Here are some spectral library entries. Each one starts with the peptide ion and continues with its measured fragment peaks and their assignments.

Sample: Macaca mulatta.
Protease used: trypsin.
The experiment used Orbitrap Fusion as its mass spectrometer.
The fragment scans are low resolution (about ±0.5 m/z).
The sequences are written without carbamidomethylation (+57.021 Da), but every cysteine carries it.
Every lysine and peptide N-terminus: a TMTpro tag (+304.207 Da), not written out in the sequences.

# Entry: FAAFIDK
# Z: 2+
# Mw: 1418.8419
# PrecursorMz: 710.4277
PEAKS
[305.18, 6]
[424.28, 15] (a1)
[450.38, 5]
[451.29, 62] (y1)
[452.29, 62]
[453.25, 4]
[495.28, 5] (a2)
[508.26, 4]
[523.34, 55] (b2)
[524.28, 6] (b2 iso1)
[562.34, 9]
[566.41, 6]
[579.33, 9]
[580.36, 79]
[581.31, 8]
[593.34, 6]
[594.36, 82] (b3)
[595.28, 11] (b3 iso1)
[679.38, 65] (y3)
[679.86, 4]
[680.38, 10]
[701.33, 21] (p-H2O^2)
[701.85, 4]
[713.35, 6] (a4)
[740.45, 4]
[741.40, 62] (b4)
[742.36, 14] (b4 iso1)
[743.09, 4]
[753.44, 4]
[753.97, 8]
[777.85, 4]
[812.52, 5]
[825.39, 3]
[826.50, 88] (y4)
[827.47, 18] (y4 iso1)
[839.38, 4]
[840.41, 77]
[840.91, 4]
[841.42, 16]
[897.53, 60] (y5)
[898.54, 11] (y5 iso1)
[967.56, 5]
[968.55, 100] (y6)
[969.51, 93]
[970.44, 14]
[987.47, 5]
[1115.60, 17]
[1116.59, 5]
[1187.64, 11]
[1188.65, 11]
[1190.64, 25]
[1191.68, 7]
[1244.61, 4]
[1257.67, 27]
[1258.65, 57]
[1259.16, 4]
[1259.69, 80]
[1260.72, 47]
[1261.72, 49]
[1262.72, 67]
[1263.68, 58]
[1264.69, 86]
[1265.70, 85]
[1266.71, 15]
$$$$
Match confidence: 0.99

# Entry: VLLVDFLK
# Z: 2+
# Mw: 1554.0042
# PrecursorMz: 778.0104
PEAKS
[404.37, 41] (b1)
[451.35, 54] (y1)
[517.26, 17]
[630.42, 20] (b3)
[630.87, 33]
[649.67, 32]
[664.84, 29]
[671.07, 29]
[680.50, 20]
[682.37, 30]
[689.23, 22]
[700.43, 25]
[711.52, 80] (y3)
[712.45, 23] (y3 iso1)
[719.16, 32]
[727.93, 19]
[729.49, 22] (b4)
[729.93, 58]
[730.51, 42]
[732.66, 27]
[742.74, 45]
[751.08, 31]
[760.07, 58]
[769.04, 18] (p-H2O^2)
[770.77, 17]
[820.06, 24]
[826.42, 49] (y4)
[844.63, 49] (b5)
[846.95, 100]
[919.54, 21]
[925.66, 34] (y5)
[927.26, 18]
[931.66, 20]
[946.27, 17]
[946.77, 32]
[991.57, 17] (b6)
[1005.74, 26]
[1014.77, 28]
[1038.70, 21] (y6)
[1039.62, 18]
[1050.73, 20]
[1077.60, 24]
[1085.62, 19]
[1086.20, 38]
[1086.72, 51] (b7-H2O)
[1087.24, 23]
[1087.67, 22]
[1088.29, 73]
[1088.81, 20]
[1089.22, 17]
[1090.32, 21]
[1101.88, 29]
[1104.79, 40] (b7)
[1105.67, 40]
[1151.64, 53] (y7)
[1153.01, 18]
[1154.33, 18]
[1238.67, 29]
[1299.33, 16]
[1325.79, 22]
[1394.95, 44]
[1395.85, 49]
[1396.24, 16]
[1399.98, 51]
$$$$
Match confidence: 0.99

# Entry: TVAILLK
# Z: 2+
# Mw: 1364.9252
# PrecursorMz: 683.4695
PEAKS
[406.29, 17] (b1)
[451.31, 65] (y1)
[505.36, 25] (b2)
[548.34, 15] (a3)
[554.30, 15]
[564.40, 54] (y2)
[576.34, 60] (b3)
[605.37, 18]
[615.43, 39]
[615.93, 17]
[652.27, 21]
[656.63, 16]
[658.80, 14]
[659.33, 17]
[659.93, 21]
[661.46, 46]
[662.24, 17]
[662.69, 100]
[663.09, 95]
[663.52, 84]
[664.15, 21]
[667.58, 23]
[667.93, 20]
[668.33, 28]
[668.90, 24]
[671.59, 28]
[672.16, 57]
[673.85, 21]
[674.43, 56] (p-H2O^2)
[675.01, 17]
[676.31, 20]
[677.51, 38] (y3)
[689.38, 39] (b4)
[698.91, 30]
[699.41, 15]
[723.39, 27]
[737.09, 20]
[737.53, 20]
[750.17, 47]
[754.37, 22]
[754.68, 15]
[755.04, 15]
[783.44, 20]
[783.98, 14]
[790.50, 41] (y4)
[801.59, 17]
[802.47, 66] (b5)
[803.42, 17] (b5 iso1)
[814.32, 18]
[814.86, 36]
[815.77, 17]
[861.57, 42] (y5)
[863.72, 15]
[873.42, 18]
[915.62, 51] (b6)
[960.65, 38] (y6)
[1204.74, 27]
[1205.75, 31]
[1206.73, 31]
[1207.73, 31]
[1208.72, 38]
[1209.77, 33]
[1210.74, 36]
[1211.75, 34]
$$$$
Match confidence: 0.99